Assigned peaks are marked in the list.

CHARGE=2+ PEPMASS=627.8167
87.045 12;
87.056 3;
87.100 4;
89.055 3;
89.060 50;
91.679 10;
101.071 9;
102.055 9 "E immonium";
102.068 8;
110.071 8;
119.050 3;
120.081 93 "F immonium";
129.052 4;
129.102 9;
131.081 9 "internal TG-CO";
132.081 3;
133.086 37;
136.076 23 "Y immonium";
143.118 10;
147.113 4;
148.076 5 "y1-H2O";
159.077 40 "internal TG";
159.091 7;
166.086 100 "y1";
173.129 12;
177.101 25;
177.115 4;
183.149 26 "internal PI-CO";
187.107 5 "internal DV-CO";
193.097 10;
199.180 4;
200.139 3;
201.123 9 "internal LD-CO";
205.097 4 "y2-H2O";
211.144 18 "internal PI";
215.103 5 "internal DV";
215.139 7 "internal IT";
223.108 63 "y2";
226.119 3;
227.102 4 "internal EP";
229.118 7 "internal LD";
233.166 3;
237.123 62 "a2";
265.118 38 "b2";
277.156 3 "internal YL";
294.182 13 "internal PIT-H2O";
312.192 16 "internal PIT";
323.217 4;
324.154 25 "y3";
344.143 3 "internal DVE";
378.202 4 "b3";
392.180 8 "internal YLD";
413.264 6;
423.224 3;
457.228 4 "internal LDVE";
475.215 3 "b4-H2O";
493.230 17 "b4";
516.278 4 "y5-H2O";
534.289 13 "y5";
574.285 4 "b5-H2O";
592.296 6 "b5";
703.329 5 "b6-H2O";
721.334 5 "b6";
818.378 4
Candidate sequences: {"TYLDVEPITGF": "99%"}
Matched intensity: 71%
Cleavages seen: 8 of 10
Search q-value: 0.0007
Precursor neutral mass: 1253.619 Da
Termini: one end was not made by the enzyme

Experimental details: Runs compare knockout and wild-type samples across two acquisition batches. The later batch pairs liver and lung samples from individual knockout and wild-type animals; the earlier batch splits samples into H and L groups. Experimental condition: material: lung. Proteins were digested with trypsin. Fragmentation was done with HCD.